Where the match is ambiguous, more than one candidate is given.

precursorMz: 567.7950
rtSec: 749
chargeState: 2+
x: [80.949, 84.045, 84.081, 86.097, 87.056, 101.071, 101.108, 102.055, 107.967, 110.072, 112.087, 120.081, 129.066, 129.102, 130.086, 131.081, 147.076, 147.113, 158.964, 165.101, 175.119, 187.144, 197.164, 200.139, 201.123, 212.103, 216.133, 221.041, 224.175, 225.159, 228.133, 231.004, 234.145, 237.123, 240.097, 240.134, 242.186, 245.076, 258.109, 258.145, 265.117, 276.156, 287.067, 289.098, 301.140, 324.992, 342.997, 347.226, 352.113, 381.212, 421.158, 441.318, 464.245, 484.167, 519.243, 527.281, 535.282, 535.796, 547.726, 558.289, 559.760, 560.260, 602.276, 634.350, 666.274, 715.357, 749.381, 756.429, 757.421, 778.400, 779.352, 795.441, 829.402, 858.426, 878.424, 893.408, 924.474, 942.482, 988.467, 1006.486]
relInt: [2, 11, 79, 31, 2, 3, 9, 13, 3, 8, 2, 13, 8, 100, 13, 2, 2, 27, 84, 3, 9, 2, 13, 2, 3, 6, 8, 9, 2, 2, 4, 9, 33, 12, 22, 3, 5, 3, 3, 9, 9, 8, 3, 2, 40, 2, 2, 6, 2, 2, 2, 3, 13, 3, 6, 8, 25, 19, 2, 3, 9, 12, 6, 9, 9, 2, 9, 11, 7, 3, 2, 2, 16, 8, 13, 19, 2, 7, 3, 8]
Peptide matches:
  KINIM(ox)NEEK (confidence 0.99)
Modifications: oxidation on M5 | Molecular formula: C47H83N13O17S | Mass error: +0.3 ppm | Share of listed intensity explained: 46% | Bond coverage: 7 of 8 | Source protein: Ribosomal biogenesis factor (RBIS, Q8N0T1) | Position in protein: 38-46 | Protein's organism: Homo sapiens | Measured neutral mass: 1133.575 Da
Peak identities:
m/z 147.11: y_1
m/z 276.16: y_2
m/z 519.24: y_4
m/z 666.27: y_5
m/z 779.35: y_6
m/z 893.41: y_7
m/z 1006.49: y_8
m/z 242.19: b_2
m/z 988.47: b_8
m/z 129.10: y_1-18
m/z 130.09: y_1-17
m/z 258.15: y_2-18
m/z 602.28: y_5-64
m/z 715.36: y_6-64
m/z 829.40: y_7-64
m/z 942.48: y_8-64
m/z 224.18: b_2-18
m/z 225.16: b_2-17
m/z 924.47: b_8-64
m/z 101.11: a_1
m/z 535.80: prec-64(2+)
m/z 84.05: E-18 immonium
m/z 84.08: K-17 immonium
m/z 86.10: L/I immonium
m/z 87.06: N immonium
m/z 102.06: E immonium

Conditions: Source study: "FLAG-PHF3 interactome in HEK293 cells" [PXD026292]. organism=Homo sapiens. Recorded for this sample: strain: HEK293T; material: cells (anti-FLAG immunoprecipitate); treatment: empty vector control; time: 48 h after transfection; extract: glycine eluate, trypsin digest. Proteins were cut into peptides with trypsin. Mass spectrometer Q Exactive, fragmentation HCD.